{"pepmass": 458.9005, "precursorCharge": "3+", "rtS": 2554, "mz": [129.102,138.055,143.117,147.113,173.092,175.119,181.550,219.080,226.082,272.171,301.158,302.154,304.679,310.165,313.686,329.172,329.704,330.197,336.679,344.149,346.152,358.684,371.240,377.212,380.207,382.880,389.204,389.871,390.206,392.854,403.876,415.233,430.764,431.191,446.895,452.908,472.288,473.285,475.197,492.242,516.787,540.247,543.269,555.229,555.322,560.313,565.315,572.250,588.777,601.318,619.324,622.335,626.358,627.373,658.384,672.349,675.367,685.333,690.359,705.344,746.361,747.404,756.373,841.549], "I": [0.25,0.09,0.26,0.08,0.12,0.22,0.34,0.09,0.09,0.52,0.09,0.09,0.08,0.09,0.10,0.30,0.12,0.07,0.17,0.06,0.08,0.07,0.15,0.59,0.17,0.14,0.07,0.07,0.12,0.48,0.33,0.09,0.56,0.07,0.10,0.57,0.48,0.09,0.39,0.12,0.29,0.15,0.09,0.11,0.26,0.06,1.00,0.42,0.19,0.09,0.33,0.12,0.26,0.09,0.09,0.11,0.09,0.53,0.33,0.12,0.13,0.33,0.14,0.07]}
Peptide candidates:
1. [+57.0215]-KC[+57.0215]EPIAM[+15.9949]TVPR	low
2. K[+57.0215]C[+57.0215]EPIAM[+15.9949]TVPR	very low
3. KC[+57.0215]E[+57.0215]PIAM[+15.9949]TVPR	very low
The peaks do not settle the modification site.
Protein match: Coronin-1A (Coro1a, O89053); Organism: Mus musculus; Measured neutral mass: 1373.680 Da
Fragment assignments for the first candidate: 175.119 = y1 | 272.171 = y2 | 371.240 = y3 | 472.288 = y4 | 619.324 = y5 | 310.165 = y5^2 | 690.359 = y6 | 346.152 = b2 | 475.197 = b3 | 572.250 = b4 | 685.333 = b5 | 756.373 = b6 | 555.322 = y5-64 | 601.318 = y5-18 | 301.158 = y5-18^2 | 626.358 = y6-64 | 672.349 = y6-18 | 336.679 = y6-18^2

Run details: Organism: Mus musculus. Digestion: trypsin. MS2 spectra: HCD, acquired on LTQ Orbitrap Elite.